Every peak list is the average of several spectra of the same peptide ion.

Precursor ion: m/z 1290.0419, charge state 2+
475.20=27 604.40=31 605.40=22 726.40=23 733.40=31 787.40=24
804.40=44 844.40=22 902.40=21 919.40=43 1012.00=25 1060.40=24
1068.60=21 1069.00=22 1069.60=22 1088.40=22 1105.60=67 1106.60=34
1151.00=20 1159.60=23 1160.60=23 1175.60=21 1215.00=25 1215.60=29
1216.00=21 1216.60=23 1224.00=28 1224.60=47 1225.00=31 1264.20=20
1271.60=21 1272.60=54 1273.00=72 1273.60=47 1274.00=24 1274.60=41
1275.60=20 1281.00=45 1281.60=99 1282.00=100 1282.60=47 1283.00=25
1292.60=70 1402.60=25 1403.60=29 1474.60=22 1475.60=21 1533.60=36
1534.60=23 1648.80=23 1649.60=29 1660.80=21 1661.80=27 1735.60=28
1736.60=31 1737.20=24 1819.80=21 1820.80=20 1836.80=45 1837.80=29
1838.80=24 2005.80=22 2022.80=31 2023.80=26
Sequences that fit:
1. DNLTLWTSDNQGEGEDAEEGREN: 0.99
Molecular formula: C103H155N31O47
Explained intensity: 54%
Cleavages seen: 15 of 22
Fragment matches: 475.20 -> y4+; 604.40 -> y5+; 726.40 -> b6-NH3+; 733.40 -> y6+; 787.40 -> y7-NH3+; 804.40 -> y7+; 844.40 -> b7+; 902.40 -> y8-NH3+; 919.40 -> y8+; 1012.00 -> y18++; 1068.60 -> y19++; 1088.40 -> y10-NH3+; 1105.60 -> y10+; 1106.60 -> y10+ M+1; 1159.60 -> b21++; 1160.60 -> b10+; 1175.60 -> y21++; 1271.60 -> b11-NH3+; 1281.00 -> p-H2O++; 1282.00 -> p-NH3++; 1402.60 -> y13-NH3+; 1474.60 -> b13+; 1475.60 -> b13+ M+1; 1533.60 -> y14+; 1534.60 -> y14+ M+1; 1648.80 -> y15+; 1660.80 -> b15+; 1661.80 -> b15+ M+1; 1735.60 -> y16+; 1736.60 -> y16+ M+1; 1819.80 -> y17-NH3+; 1820.80 -> y17-NH3+ M+1; 1836.80 -> y17+; 1837.80 -> y17+ M+1; 2005.80 -> y18-NH3+; 2022.80 -> y18+; 2023.80 -> y18+ M+1

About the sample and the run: Taxon: Danio rerio. Fragmentation was carried out by CID. Fragment m/z values are accurate only to about 0.5.